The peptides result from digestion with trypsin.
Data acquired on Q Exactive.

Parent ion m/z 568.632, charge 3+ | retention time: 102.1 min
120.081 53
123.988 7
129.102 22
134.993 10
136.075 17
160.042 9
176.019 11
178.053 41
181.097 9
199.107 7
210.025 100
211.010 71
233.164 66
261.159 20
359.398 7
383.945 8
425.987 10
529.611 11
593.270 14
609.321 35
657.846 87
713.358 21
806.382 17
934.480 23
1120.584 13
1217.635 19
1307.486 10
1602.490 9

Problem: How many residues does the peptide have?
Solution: It contains 15 residues.

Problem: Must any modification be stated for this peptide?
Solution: No modification to report.

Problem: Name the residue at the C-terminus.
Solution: Arginine, written R.

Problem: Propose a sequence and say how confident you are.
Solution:
1. FIEPPSVKNVEASMR [99%]

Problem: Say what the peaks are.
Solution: 593.270 [y5], 806.382 [y7], 934.480 [y8], 1120.584 [y10], 1217.635 [y11], 609.321 [y11^2], 657.846 [y12^2], 261.159 [b2], 713.358 [y13-H2O^2], 233.164 [a2], 120.081 [imm F]

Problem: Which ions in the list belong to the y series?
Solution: y5, y7, y8, y10, y11 and y12.

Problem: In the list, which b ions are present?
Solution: b2.

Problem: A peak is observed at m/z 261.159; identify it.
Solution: Assignment for m/z 261.159: b2, i.e. the first 2 residues (FI), charge 1+.

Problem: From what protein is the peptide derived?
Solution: RNA helicase (C4B63_20g41, A0A2V2VKV3, Trypanosoma cruzi), residues 982 to 996; it is shared, with other genes numbering 3.